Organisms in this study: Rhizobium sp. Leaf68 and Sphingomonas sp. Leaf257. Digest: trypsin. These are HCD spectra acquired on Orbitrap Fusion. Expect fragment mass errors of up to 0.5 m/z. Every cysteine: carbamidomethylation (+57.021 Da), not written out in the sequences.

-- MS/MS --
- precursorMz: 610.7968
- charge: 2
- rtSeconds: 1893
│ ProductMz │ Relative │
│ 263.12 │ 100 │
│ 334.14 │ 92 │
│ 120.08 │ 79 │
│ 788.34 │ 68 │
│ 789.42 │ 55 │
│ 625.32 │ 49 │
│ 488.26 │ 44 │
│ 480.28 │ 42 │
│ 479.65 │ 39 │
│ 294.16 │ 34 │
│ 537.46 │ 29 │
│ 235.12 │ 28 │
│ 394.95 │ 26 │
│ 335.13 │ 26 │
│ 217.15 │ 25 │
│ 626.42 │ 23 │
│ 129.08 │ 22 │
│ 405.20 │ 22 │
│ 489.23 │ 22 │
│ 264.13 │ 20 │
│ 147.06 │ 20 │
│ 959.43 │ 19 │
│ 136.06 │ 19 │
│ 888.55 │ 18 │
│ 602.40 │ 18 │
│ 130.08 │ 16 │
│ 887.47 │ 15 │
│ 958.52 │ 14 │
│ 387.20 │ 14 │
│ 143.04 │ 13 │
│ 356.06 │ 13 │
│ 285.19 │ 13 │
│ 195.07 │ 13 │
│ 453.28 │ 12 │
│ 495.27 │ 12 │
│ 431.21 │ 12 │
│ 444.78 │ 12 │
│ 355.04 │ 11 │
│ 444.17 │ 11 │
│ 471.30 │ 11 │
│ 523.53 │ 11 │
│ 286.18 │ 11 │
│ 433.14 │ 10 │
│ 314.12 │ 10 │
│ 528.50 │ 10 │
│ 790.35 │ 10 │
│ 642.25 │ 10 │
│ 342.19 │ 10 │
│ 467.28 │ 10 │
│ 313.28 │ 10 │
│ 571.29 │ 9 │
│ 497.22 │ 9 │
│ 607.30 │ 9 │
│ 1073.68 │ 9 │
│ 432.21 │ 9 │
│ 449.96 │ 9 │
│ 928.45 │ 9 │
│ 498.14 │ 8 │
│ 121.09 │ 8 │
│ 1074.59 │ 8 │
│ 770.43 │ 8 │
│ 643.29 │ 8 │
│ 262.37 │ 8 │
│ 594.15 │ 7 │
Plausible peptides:
1. FDAVYHGHFK	99%
Elemental formula: C59H77N15O14
Calculated monoisotopic mass: 1219.5774 Da
Precursor error: +1.3 ppm
Matched intensity: 49%
Bond coverage: 9 of 9
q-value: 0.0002
Residues the ladder does not order: none
Interpreted peaks:
129.08 y1-18
136.06 Imm-Y
147.06 y1
235.12 a2
263.12 b2
294.16 y2
313.28 y5^2+
334.14 b3
405.20 a4
431.21 y3
433.14 b4
479.65 y8^2+
488.26 y4
537.46 y9^2+
625.32 y5
626.42 y5 13C
770.43 y6-18
788.34 y6
887.47 y7
958.52 y8